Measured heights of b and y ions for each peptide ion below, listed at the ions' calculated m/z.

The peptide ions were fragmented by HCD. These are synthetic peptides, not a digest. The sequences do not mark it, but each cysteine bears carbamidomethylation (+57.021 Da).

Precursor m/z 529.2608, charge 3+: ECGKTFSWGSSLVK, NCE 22
147.1128 60 y1
246.1812 30 y2
267.1683 20 y5^2
290.0805 50 b2
295.6790 40 y6^2
359.2653 10 y3
388.7187 220 y7^2
432.2347 120 y8^2
446.2973 40 y4
498.7158 20 b8^2
505.7689 20 y9^2
533.3293 150 y5
556.2928 20 y10^2
590.3508 999 y6
620.3402 30 y11^2
648.8510 460 y12^2
723.3130 20 b6
728.8663 80 y13^2
776.4301 270 y7
810.3451 30 b7
863.4622 110 y8

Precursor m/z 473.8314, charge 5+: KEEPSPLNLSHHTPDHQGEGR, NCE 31
175.1190 50 y1
181.0951 20 y3^2
194.0974 10 b3^2
232.1404 230 y2
258.1448 60 b2
273.6352 30 y5^2
286.1397 80 b5^2
334.6661 50 b6^2
342.1646 340 y6^2
361.1830 30 y3
378.5076 60 y10^3
387.1874 619 b3
399.6781 50 y7^2
418.2045 509 y4
424.1939 70 y11^3
448.2045 340 y8^2
453.2046 140 y12^3
484.2402 260 b4
490.8993 130 y13^3
498.7283 250 y9^2
528.9136 599 y14^3
546.2631 380 y5
548.2877 30 b10^2
561.6093 20 b15^3
566.6083 310 y15^3
567.2578 320 y10^2
571.2722 999 b5
598.9592 350 y16^3
627.9698 10 y17^3
635.7872 160 y11^2
668.3250 20 b6
679.3032 290 y12^2
683.3220 290 y6
735.8453 100 y13^2
781.4091 30 b7
792.8668 220 y14^2
798.3489 100 y7
849.4088 80 y15^2
895.4017 400 y8
996.4493 130 y9
1133.5083 70 y10

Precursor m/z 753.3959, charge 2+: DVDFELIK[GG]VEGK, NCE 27
147.1128 240 y1
204.1343 470 y2
215.1026 340 b2
330.1296 849 b3
333.1768 290 y3
432.2453 500 y4
606.2406 519 b5
646.3483 330 y10^2
674.3832 899 y5
719.3246 370 b6
787.4672 829 y6
832.4087 350 b7
900.5513 999 y7
1029.5939 689 y8
1176.6624 350 y9
1291.6892 589 y10

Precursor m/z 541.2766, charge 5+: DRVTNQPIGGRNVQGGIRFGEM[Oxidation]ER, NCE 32
175.1190 60 y1
236.6293 10 b4^2
272.1353 70 b2
293.6508 110 b5^2
357.6801 110 b6^2
371.2037 90 b3
406.2065 10 b7^2
472.2514 120 b4
527.2609 10 y8^2
574.6215 40 y15^3
584.2824 70 y10^2
586.2944 290 b5
593.6287 999 y16^3
631.3234 390 y17^3
648.3117 30 y11^2
663.6743 799 y18^3
706.3605 20 y19^3
714.3529 230 b6

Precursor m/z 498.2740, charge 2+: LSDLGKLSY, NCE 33
182.0812 500 y1
201.1234 999 b2
269.1132 280 y2
316.1503 759 b3
340.7025 30 y6^2
382.1973 80 y3
429.2344 40 b4
486.2558 40 b5
510.2922 240 y4
567.3137 769 y5
614.3508 659 b6
680.3978 330 y6
727.4349 70 b7
795.4247 370 y7
814.4669 60 b8
882.4567 480 y8

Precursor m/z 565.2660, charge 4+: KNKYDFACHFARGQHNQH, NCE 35
156.0768 999 y1
243.1452 170 b2
284.1353 50 y2
325.1689 30 b5^2
371.2401 40 b3
398.1783 120 y3
398.7030 20 b6^2
411.1991 120 y10^3
434.2216 30 b7^2
464.5427 100 y11^3
474.2314 90 y8^2
488.2217 60 y12^3
514.2369 10 b8^2
534.3035 10 b4
535.2372 50 y4
537.2445 160 y13^3
547.7656 310 y9^2
575.2756 20 b14^3
575.5868 40 y14^3
582.7664 40 b9^2
616.2950 310 y10^2
620.9619 30 b15^3
629.9413 80 y15^3
649.3304 90 b5
656.3006 20 b10^2
658.9762 120 b16^3
663.2958 20 y5
672.6396 130 y16^3
696.3104 240 y11^2
701.6624 40 b17^3
710.6539 70 y17^3
720.3172 40 y6
731.8289 130 y12^2
796.3988 30 b6
798.3804 20 b13^2
805.3631 90 y13^2
862.4097 30 b14^2
862.8766 180 y14^2
876.4183 30 y7
930.9392 50 b15^2
944.4083 140 y15^2
947.4554 30 y8
987.9606 30 b16^2
1027.4666 30 b8
1094.5238 30 y9

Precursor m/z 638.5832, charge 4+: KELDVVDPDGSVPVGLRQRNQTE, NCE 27
148.0604 30 y1
258.1448 10 b2
342.7000 20 b6^2
371.2289 20 b3
433.2372 150 y11^3
486.2558 60 b4
551.2916 30 y9^2
578.2800 20 b11^2
584.9711 829 y16^3
600.8258 20 y10^2
623.3134 100 y17^3
649.3522 999 y11^2
684.3926 160 b6
698.8864 100 y12^2
742.4024 90 y13^2
770.9131 430 y14^2
799.4196 380 b7
828.4266 260 y15^2
876.9530 340 y16^2
934.4665 70 y17^2
1155.5529 20 b11

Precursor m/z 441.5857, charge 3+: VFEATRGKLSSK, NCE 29
147.1128 30 y1
234.1448 40 y2
247.1441 70 b2
321.1768 40 y3
434.2609 20 y4
438.7667 20 y8^2
474.2853 160 y9^2
538.8066 889 y10^2
612.3408 999 y11^2
619.3774 10 y6
947.5632 10 y9

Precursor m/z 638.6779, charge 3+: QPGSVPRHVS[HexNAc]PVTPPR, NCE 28
175.1190 30 y1
226.1186 20 b2
333.7003 659 y6^2
369.2245 220 y3
470.2722 330 y4
528.2902 160 y8^2
569.3406 110 y5
666.3933 999 y6
723.3966 230 y11^2
772.9308 60 y12^2
816.4468 30 y13^2
844.9576 719 y14^2
859.4533 60 b8
893.4839 70 y15^2

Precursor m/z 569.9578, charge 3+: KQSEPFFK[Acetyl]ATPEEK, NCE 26
147.1128 40 y1
251.6290 40 y4^2
257.1608 20 b2
276.1554 90 y2
285.6477 50 b5^2
302.1529 10 y5^2
344.1928 10 b3
359.1819 10 b6^2
422.7242 190 y7^2
432.7162 30 b7^2
473.2354 260 b4
496.2584 350 y8^2
502.2508 549 y4
517.7689 230 b8^2
553.2875 70 b9^2
570.2882 270 b5
603.2985 440 y5
603.8113 70 b10^2
618.3190 90 y10^2
674.3356 999 y6
717.3566 609 b6
844.4411 539 y7
864.4250 250 b7
991.5095 290 y8
1034.5305 90 b8
1105.5676 40 b9
1206.6154 10 b10